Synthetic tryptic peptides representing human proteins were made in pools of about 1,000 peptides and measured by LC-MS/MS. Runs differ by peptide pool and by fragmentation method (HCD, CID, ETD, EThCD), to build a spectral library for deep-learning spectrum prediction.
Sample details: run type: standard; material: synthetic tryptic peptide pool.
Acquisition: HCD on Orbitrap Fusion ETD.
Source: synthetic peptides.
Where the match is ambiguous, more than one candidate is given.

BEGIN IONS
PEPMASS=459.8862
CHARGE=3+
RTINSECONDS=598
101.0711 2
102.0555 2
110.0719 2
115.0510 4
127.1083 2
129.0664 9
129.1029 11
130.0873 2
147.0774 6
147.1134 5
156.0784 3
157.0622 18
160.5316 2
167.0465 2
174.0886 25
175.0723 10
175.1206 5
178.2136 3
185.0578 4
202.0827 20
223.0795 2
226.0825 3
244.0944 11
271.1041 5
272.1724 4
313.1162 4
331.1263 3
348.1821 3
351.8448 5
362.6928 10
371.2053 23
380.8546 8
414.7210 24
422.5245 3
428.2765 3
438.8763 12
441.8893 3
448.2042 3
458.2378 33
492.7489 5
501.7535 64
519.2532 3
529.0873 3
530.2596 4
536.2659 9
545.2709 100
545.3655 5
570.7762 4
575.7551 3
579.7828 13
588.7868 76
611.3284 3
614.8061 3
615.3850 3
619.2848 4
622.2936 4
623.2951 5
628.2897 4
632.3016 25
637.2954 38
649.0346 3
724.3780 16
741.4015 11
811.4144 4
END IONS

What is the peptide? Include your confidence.
NSSSSSSPSERPR
Confidence: very high, 99%

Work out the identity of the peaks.
y(1) at 175.1206 | y(2) at 272.1724 | y(3) at 428.2765 | y(6) at 741.4015 | y(6)++ at 371.2053 | y(7)++ at 414.7210 | y(8)++ at 458.2378 | y(9)++ at 501.7535 | y(10)++ at 545.2709 | y(11)++ at 588.7868 | y(12)++ at 632.3016 | b(2) at 202.0827 | y(6)-NH3 at 724.3780 | y(6)-NH3++ at 362.6928 | y(7)-NH3 at 811.4144 | y(9)-H2O++ at 492.7489 | y(10)-H2O++ at 536.2659 | y(11)-H2O++ at 579.7828 | y(12)-H2O++ at 623.2951 | b(2)-NH3 at 185.0578 | b(3)-H2O at 271.1041 | a(2) at 174.0886 | SS-CO internal at 147.0774 | SS-H2O internal at 157.0622 | SS internal at 175.0723 | Imm-E at 102.0555

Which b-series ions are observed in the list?
b2.

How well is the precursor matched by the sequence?
The expected m/z is 459.8833, making the error +6.3 ppm.